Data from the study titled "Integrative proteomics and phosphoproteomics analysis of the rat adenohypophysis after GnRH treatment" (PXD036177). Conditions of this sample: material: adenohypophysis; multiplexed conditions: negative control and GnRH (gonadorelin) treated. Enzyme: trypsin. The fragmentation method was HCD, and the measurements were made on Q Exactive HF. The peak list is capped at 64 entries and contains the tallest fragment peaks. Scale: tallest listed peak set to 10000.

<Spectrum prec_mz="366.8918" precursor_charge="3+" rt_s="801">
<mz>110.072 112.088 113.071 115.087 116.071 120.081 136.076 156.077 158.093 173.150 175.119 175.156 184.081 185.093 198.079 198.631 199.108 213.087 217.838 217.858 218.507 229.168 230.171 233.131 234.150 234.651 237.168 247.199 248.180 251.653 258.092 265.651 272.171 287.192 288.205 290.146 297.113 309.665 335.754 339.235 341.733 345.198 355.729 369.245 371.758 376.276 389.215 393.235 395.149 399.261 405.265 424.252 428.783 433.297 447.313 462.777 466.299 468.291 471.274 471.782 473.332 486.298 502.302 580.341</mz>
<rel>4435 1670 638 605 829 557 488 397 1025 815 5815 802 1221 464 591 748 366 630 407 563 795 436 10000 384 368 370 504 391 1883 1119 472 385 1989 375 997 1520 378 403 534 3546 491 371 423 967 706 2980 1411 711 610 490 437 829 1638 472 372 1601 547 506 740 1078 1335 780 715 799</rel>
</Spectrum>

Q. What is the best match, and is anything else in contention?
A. {"[TMT6plex]-RPNLVDR": "98%"}

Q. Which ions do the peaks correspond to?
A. 175.119: y1, 290.146: y2, 389.215: y3, 502.302: y4, 251.653: y4 2+, 355.729: b4 2+, 405.265: b5 2+, 462.777: b6 2+, 158.093: y1-NH3, 466.299: b2-NH3, 580.341: b3-NH3, 112.088: immonium R-NH3, 230.171: cleaved tag